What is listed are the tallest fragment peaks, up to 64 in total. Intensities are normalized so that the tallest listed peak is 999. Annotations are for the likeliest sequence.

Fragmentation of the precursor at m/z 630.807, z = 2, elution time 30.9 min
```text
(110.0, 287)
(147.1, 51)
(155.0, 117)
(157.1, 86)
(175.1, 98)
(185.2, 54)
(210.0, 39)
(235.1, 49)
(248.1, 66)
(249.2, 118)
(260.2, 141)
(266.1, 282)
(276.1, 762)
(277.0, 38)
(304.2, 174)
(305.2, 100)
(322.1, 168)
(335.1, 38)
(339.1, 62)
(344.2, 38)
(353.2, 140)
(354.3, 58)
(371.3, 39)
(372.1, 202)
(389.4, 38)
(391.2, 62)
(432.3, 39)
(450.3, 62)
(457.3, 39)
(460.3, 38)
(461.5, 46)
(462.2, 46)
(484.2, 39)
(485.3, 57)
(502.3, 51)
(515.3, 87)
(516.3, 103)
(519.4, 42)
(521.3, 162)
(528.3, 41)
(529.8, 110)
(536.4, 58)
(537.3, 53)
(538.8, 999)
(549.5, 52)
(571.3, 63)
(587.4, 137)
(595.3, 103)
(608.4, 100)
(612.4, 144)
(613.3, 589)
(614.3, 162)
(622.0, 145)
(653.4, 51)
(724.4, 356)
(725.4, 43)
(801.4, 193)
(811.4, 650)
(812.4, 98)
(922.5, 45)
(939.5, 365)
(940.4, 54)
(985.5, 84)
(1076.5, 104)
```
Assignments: 175.1 is y1 | 276.1 is y2 | 391.2 is y3 | 528.3 is y4 | 724.4 is y6 | 811.4 is y7 | 939.5 is y8 | 1076.5 is y9 | 538.8 is y9^2 | 587.4 is y10^2 | 322.1 is b3 | 450.3 is b4 | 985.5 is b9 | 529.8 is y9-18^2 | 304.2 is b3-18 | 432.3 is b4-18 | 157.1 is a2 or y1-18 | 622.0 is p-18^2 | 110.0 is immonium H | 725.4 is y6 M+1 | 812.4 is y7 M+1 | 940.4 is y8 M+1
Best hit: SPHQSPVHDTR, probability 99%
Mods: none; Elemental formula: C52H81N19O18; Theoretical neutral mass: 1259.6007 Da; Intensity explained: 55%; Bond coverage: 9 of 10; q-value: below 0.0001

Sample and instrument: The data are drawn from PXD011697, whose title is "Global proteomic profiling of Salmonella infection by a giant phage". Recorded for this sample: organism: Salmonella enterica serovar Typhimurium; material: cells; medium: M9CA medium with glucose. Proteins were digested with trypsin. The spectra were recorded on Orbitrap Fusion Lumos. Expect fragment mass errors of up to 0.5 m/z.